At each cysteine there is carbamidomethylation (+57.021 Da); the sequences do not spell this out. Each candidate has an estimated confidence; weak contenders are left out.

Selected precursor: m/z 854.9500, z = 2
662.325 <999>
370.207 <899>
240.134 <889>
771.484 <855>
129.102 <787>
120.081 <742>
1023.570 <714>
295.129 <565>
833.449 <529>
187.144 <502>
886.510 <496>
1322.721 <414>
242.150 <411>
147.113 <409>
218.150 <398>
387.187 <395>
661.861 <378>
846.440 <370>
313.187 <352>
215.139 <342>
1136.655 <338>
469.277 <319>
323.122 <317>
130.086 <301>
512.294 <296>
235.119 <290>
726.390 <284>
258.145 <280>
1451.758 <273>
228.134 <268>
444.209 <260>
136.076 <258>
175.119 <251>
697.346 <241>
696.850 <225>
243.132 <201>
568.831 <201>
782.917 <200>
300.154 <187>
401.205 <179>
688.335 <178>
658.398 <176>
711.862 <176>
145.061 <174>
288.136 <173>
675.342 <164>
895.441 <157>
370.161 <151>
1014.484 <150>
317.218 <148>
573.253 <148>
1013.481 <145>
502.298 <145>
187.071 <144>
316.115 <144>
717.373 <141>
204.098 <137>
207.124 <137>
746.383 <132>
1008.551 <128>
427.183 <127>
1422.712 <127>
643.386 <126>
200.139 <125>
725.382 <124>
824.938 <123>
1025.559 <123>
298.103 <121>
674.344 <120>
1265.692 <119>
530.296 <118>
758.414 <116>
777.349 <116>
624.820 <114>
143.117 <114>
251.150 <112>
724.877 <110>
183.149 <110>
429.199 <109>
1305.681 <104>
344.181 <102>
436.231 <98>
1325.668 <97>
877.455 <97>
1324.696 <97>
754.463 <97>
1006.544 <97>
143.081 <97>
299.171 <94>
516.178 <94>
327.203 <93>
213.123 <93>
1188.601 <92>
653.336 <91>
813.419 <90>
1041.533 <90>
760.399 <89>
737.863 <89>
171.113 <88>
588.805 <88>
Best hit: (+43.01)-TLEGELHDLRGQVAK
Confidence in the match: 0.99
Mods: carbamylation on the N-terminus | Mass error: -2.9 ppm | From protein: Prelamin-A/C (LMNA, P02545) | Organism: Homo sapiens | Neutral mass: 1707.885 Da | Residues the ladder does not order: G11-Q12
Annotation: {"b2-H2O": 240.134, "y7": 771.484, "y1-H2O": 129.102, "y9": 1023.570, "y8": 886.510, "y12": 1322.721, "y1": 147.113, "y2": 218.150, "b3": 387.187, "y12 2+": 661.861, "precursor-NH3 2+": 846.440, "LE-CO internal": 215.139, "y10": 1136.655, "y1-NH3": 130.086, "y9 2+": 512.294, "y13 2+": 726.390, "b2": 258.145, "y13": 1451.758, "QV internal": 228.134, "b4": 444.209, "b12 2+ isotope": 697.346, "b12 2+": 696.850, "LE internal": 243.132, "y10 2+": 568.831, "LEG internal": 300.154, "b12-NH3 2+": 688.335, "y6": 658.398, "b1": 145.061, "y3": 317.218, "b5": 573.253, "y5": 502.298, "EG internal": 187.071, "EGE internal": 316.115, "y13-H2O 2+": 717.373, "b13 2+": 746.383, "y2-H2O": 200.139, "EGE-H2O internal": 298.103, "y11": 1265.692, "VA-CO internal": 143.117, "LH internal": 251.150, "LEGE internal": 429.199, "y12-NH3": 1305.681, "y7-NH3": 754.463, "y9-NH3": 1006.544, "QVA internal": 299.171, "b13-NH3 2+": 737.863, "VA internal": 171.113}

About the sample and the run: The sample was prepared from Homo sapiens. Recorded for this sample: material: lung tissue; clinical group: adjacent non-tumor lung; method: label-free LC-MS/MS, Q Exactive, basic reversed-phase fractionation; fraction: bRPLC fraction 01. Protein cleavage by trypsin. Fragmentation mode: HCD.